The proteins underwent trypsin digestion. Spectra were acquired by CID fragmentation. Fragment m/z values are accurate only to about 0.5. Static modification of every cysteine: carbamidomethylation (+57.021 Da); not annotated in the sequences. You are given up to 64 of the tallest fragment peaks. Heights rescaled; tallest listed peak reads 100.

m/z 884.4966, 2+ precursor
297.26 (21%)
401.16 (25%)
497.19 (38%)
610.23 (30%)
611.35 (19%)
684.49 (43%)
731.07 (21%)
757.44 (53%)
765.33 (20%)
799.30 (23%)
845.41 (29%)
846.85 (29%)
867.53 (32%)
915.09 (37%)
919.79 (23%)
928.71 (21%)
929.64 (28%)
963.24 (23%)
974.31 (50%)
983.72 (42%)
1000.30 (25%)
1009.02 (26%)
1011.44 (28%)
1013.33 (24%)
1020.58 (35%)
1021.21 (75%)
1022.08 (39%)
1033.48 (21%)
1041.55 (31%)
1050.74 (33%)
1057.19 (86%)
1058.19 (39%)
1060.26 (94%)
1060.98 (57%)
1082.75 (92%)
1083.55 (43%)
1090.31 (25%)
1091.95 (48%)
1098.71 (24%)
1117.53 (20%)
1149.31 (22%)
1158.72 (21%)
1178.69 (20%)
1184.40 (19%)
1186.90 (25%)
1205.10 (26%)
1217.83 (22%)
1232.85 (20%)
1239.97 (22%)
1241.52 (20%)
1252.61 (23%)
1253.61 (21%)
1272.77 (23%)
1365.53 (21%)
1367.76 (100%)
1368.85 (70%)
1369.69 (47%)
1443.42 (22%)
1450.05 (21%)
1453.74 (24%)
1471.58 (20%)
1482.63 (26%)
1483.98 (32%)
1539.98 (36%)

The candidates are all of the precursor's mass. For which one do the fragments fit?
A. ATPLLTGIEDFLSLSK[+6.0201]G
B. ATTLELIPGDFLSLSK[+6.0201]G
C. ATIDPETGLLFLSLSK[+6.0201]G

Option: C; peptide: ATIDPETGLLFLSLSK[+6.0201]G.

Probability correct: 0.99
Peak annotations:
m/z 297.26: y3
m/z 497.19: y5
m/z 610.23: y6
m/z 757.44: y7
m/z 983.72: y9
m/z 1367.76: y13
m/z 684.49: y13^2
m/z 1482.63: y14
m/z 401.16: b4
m/z 1011.44: b10
m/z 1158.72: b11
m/z 1471.58: b14
m/z 1252.61: y12-H2O
m/z 1453.74: b14-H2O
m/z 1368.85: y13 iso1